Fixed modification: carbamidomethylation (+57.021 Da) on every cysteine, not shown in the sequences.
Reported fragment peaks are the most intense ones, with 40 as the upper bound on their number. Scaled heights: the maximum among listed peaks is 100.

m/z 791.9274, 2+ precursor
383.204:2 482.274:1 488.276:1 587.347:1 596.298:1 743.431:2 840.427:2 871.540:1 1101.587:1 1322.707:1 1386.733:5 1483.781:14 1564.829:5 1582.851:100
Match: VPWVDDKGVVQVNK
Est. probability: 99%
Chemical formula: C72H115N19O21; Theoretical neutral mass: 1581.8515 Da; Share of listed intensity explained: 96%; Backbone bonds with an ion: 9 of 13; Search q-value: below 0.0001; Residues the ladder does not order: G8-V9, Q11-V12, N13-K14
Interpreted peaks: 1582.851 [parent] | 1483.781 [y13] | 1386.733 [y12] | 383.204 [b3] | 743.431 [y7] | 840.427 [b7] | 488.276 [y4] | 1322.707 [b12] | 482.274 [b4] | 871.540 [y8] | 587.347 [y5] | 1101.587 [y10]

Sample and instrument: The peptides result from digestion with trypsin.